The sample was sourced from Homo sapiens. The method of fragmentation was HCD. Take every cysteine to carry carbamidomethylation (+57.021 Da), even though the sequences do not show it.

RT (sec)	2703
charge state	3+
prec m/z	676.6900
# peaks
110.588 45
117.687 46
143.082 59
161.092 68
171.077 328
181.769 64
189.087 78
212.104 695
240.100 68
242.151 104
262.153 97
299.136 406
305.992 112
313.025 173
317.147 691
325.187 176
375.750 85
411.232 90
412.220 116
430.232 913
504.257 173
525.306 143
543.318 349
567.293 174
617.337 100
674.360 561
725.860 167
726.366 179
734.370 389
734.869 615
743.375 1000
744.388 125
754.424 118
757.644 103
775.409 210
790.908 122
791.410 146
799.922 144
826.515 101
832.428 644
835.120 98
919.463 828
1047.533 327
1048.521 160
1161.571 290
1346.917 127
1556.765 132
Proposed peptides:
#1 STQILPNLNQSGTGLNQSR (confident, 99%)
Modifications: none | Monoisotopic mass: 2027.0396 Da | Mass error: +4.2 ppm | Explained intensity: 84% | Bond coverage: 14 of 18
Peak assignments: 161.092: a2; 171.077: b2-H2O; 189.087: b2; 212.104: internal PN; 242.151: internal QI; 262.153: y2; 299.136: b3-H2O; 317.147: b3; 325.187: internal LPN; 412.220: b4-H2O; 430.232: b4; 504.257: y4; 525.306: b5-H2O; 543.318: b5; 567.293: internal PNLNQ; 617.337: y5; 674.360: y6; 734.370: y14-H2O++; 734.869: y14-NH3++; 743.375: y14++; 754.424: b7; 775.409: y7; 790.908: y15-H2O++; 791.410: y15-NH3++; 799.922: y15++; 832.428: y8; 919.463: y9; 1047.533: y10; 1161.571: y11